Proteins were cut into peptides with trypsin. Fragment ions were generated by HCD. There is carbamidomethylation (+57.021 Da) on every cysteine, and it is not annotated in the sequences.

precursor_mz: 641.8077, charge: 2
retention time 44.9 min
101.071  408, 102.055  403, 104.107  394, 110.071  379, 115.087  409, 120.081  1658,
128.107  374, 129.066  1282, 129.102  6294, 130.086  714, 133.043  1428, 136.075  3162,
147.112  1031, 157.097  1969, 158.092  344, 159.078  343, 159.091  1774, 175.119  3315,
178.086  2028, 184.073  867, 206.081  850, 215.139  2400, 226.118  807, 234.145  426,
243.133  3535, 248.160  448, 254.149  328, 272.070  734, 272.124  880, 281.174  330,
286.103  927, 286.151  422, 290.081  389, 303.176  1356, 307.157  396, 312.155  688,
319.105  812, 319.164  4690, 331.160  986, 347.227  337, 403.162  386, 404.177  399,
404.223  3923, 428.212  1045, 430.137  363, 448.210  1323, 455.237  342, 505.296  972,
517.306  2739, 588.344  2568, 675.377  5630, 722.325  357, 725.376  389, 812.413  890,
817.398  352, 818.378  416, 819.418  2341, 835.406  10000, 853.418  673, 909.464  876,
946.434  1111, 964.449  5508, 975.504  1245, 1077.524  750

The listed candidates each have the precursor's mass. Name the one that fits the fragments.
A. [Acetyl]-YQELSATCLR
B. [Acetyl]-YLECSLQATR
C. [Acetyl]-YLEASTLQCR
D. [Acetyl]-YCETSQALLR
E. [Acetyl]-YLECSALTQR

E, which is [Acetyl]-YLECSALTQR. How many b and y ions does each candidate match? 3 for A, 9 for B, 7 for C, 3 for D and 12 for E.

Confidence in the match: confident
Matched peaks: y(1) 175.119 | y(2) 303.176 | y(3) 404.223 | y(4) 517.306 | y(5) 588.344 | y(6) 675.377 | y(7) 835.406 | y(8) 964.449 | y(9) 1077.524 | b(1) 206.081 | b(2) 319.164 | b(3) 448.210 | y(1)-NH3 158.092 | y(2)-NH3 286.151 | y(7)-H2O 817.398 | y(7)-NH3 818.378 | y(8)-H2O 946.434 | a(1) 178.086 | internal SA 159.078 | internal LT 215.139 | internal LE 243.133 | internal EC-H2O 272.070 | internal EC 290.081 | internal CSA 319.105 | internal LEC 403.162 | Q immonium 101.071 | E immonium 102.055 | C(cam) immonium 133.043 | Y immonium 136.075